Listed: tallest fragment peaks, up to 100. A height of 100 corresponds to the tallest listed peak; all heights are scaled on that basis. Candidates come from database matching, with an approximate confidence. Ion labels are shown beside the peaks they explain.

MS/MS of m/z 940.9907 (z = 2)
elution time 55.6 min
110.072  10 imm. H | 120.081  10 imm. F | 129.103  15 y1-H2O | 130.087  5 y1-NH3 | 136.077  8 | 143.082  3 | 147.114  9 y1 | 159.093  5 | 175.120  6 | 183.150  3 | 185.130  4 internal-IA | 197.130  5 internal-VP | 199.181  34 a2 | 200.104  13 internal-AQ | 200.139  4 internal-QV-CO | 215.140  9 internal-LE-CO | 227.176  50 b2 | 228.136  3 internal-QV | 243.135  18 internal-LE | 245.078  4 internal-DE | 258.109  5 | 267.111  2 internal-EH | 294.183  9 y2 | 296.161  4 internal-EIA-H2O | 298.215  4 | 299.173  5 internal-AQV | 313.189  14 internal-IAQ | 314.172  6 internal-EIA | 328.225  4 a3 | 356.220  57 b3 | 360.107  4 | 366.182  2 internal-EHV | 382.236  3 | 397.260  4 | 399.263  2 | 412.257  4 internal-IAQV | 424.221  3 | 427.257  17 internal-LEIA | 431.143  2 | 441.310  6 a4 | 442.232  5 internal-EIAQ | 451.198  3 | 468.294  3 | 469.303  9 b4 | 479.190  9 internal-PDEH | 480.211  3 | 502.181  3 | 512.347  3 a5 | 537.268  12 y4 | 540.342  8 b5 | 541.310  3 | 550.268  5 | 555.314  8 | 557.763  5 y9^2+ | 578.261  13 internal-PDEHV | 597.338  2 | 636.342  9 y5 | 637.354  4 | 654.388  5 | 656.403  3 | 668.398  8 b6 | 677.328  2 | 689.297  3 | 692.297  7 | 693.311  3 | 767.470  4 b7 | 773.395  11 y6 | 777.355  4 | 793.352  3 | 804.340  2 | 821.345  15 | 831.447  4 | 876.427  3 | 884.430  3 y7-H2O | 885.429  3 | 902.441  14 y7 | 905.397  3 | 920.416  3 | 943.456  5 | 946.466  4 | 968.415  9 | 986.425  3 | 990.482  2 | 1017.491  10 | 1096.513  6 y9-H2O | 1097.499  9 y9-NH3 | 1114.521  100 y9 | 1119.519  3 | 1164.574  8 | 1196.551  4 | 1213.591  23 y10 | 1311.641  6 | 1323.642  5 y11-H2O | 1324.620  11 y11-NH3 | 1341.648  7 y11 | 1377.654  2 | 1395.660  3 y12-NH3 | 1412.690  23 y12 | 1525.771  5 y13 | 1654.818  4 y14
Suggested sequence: LLEIAQVPDEHVNEFK (secure, 99%)
Calculated mass: 1879.9680 Da | Precursor error: -0.6 ppm | Intensity explained: 75% | Bonds covered: 12 of 15 | Peptide ends: one end was not made by the enzyme | Order not shown by the fragments: P8-D9, N13-E14

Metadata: The proteins had been digested by trypsin. Fragmentation method: HCD.